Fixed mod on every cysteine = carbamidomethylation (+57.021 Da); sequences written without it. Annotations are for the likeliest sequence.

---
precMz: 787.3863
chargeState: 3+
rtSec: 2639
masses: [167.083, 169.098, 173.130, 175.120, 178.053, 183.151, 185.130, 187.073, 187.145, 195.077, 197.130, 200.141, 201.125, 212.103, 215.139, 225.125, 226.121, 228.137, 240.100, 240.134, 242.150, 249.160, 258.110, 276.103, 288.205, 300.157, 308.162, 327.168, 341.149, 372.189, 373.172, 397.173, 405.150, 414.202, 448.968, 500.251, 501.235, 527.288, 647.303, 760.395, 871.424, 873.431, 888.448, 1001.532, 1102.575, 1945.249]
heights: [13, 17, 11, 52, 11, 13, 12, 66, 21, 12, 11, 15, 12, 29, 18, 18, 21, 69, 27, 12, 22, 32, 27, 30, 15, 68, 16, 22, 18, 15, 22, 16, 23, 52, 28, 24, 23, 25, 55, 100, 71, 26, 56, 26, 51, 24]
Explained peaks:
y5: 647.30
y6: 760.40
y7: 888.45
y8: 1001.53
y9: 1102.58
b2: 187.07
b3: 300.16
b4: 414.20
b5: 527.29
b8: 873.43
y3-H2O: 372.19
y3-NH3: 373.17
y4-H2O: 500.25
y4-NH3: 501.24
y7-NH3: 871.42
b4-NH3: 397.17
internal AL: 185.13
internal TL-CO: 187.15
internal TL-H2O: 197.13
internal LN-CO: 200.14
internal TL: 215.14
internal LN: 228.14
internal QE-H2O: 240.10
internal LQ: 242.15
internal QE: 258.11
internal QM(+15.99): 276.10
internal M(+15.99)QE: 405.15
Best candidate: DALNLAQM(+15.99)QEQTLQLEQQS(+27.99)K
Match probability: 0.85
Mods: oxidation on M8 and formylation on S19 | Monoisotopic mass: 2359.1326 Da | Precursor mass error: +1.9 ppm | Matched intensity: 72% | Bond coverage: 10 of 19 | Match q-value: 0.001

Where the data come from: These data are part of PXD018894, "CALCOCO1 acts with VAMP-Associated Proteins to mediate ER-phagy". organism=Homo sapiens. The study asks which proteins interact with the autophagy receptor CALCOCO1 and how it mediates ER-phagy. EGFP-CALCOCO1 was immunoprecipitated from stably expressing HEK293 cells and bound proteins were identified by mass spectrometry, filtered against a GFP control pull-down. Sample details: strain: Flp-In T-REx HEK293; material: cell lysate; genotype: stable expression of EGFP-CALCOCO1; treatment: bait: EGFP-CALCOCO1; extract: GFP immunoprecipitate. The sample was digested using trypsin. The peptide ions were fragmented by HCD; the mass spectrometer was Q Exactive.